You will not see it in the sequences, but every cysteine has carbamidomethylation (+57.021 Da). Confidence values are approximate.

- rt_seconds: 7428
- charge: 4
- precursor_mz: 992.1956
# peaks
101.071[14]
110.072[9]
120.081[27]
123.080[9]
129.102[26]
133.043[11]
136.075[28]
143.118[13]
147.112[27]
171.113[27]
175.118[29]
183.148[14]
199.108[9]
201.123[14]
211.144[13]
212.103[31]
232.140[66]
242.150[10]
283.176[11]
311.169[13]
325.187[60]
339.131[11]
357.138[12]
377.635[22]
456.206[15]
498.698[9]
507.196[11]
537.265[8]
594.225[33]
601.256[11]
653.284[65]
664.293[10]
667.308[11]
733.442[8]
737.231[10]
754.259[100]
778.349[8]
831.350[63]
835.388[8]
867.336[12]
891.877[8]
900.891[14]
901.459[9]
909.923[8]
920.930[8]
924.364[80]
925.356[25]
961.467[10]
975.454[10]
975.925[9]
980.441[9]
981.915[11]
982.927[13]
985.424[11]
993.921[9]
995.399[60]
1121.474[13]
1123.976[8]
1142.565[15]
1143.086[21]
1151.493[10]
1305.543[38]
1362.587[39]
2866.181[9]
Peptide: GLAPLHWADDDGNPTEQYPLNPN(+0.98)GSPGGVAGICSCDGR
Certainty: fairly high
Formula: C167H249N49O60S2 | Calculated mass: 3964.7381 Da | Intensity explained: 67% | Neutral mass: 3964.753 Da | Order not fixed by the main ion series: G1-L2, P4-N13, P14-N21, P22-S25, P26-G27, G28-V29, C35-D36
Annotation: [(101.071, "imm Q"), (110.072, "imm H"), (133.043, "imm C(cam)"), (136.075, "imm Y"), (143.118, "a_2"), (171.113, "b_2"), (175.118, "y_1"), (183.148, "internal-PL-CO"), (199.108, "internal-PT"), (211.144, "internal-PL"), (212.103, "internal-NP"), (232.140, "y_2"), (242.150, "b_3"), (311.169, "internal-PGGV"), (325.187, "internal-PLN"), (357.138, "internal-PN(+0.98)GS"), (377.635, "y_6 2+"), (456.206, "internal-PTEQ"), (507.196, "y_4"), (537.265, "internal-PLNPN(+0.98)"), (594.225, "y_5"), (653.284, "y_13 2+"), (737.231, "y_6-NH3"), (754.259, "y_6"), (831.350, "y_17 2+"), (867.336, "y_7"), (900.891, "b_17-NH3 2+"), (924.364, "y_8"), (995.399, "y_9"), (1151.493, "y_11"), (1362.587, "b_13")]

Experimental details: The sample originates from Homo sapiens. Conditions of this sample: strain: primary erythroid progenitor (CFU-E) cells; material: whole cell lysate; clinical group: healthy donor; treatment: unstimulated, growth factor deprived; method: label-free LC-MS/MS, Q Exactive. Protein cleavage by trypsin. Peptide fragmentation: HCD.